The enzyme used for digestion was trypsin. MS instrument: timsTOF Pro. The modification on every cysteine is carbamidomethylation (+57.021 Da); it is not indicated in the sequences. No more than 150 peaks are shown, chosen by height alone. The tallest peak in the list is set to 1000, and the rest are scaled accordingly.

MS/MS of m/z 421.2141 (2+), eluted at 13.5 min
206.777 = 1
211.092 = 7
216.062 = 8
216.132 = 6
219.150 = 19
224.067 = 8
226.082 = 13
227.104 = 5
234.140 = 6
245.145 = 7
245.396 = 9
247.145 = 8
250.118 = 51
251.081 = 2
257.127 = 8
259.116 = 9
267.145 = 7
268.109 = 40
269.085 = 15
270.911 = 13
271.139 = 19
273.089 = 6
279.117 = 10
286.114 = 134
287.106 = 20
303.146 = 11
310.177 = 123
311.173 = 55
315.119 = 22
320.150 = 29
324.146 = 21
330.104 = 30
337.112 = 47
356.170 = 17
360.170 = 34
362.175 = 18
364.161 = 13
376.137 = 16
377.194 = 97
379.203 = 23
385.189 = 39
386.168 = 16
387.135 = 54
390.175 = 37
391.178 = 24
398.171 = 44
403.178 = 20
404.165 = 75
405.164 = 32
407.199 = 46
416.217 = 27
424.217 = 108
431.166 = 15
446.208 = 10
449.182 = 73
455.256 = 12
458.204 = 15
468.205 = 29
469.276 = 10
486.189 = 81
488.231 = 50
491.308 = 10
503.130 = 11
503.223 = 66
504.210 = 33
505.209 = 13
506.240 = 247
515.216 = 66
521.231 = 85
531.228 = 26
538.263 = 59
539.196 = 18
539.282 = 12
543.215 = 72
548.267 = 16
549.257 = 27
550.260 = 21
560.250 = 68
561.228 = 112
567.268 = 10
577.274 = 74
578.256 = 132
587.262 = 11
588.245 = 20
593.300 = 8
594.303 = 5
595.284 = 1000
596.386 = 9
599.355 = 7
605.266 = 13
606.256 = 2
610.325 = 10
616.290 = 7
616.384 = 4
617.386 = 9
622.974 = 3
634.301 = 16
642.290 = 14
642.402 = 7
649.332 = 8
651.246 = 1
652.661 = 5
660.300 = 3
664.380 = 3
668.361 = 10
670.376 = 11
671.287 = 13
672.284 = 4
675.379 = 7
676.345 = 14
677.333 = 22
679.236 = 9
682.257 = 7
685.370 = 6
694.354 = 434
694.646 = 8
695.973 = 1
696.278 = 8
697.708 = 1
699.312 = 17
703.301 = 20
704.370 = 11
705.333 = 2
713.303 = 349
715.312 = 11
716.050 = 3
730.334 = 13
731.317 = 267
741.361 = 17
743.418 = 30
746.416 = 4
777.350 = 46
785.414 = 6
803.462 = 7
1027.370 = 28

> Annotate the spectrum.
| m/z | ion |
|---|---|
| 595.284 | y(5) |
| 694.354 | y(6) |
| 286.114 | internal GNN |
| 578.256 | y(5)-NH3 |
| 310.177 | y(2) |
| 424.217 | y(3) |
| 521.231 | y(4)-NH3 |
| 449.182 | internal GNNY |
| 538.263 | y(4) |
| 677.333 | y(6)-NH3 |
| 271.139 | internal VGN |
| 219.150 | a(2) |
| 247.145 | b(2) |

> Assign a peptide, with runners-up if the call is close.
- FVGNNYK (99%)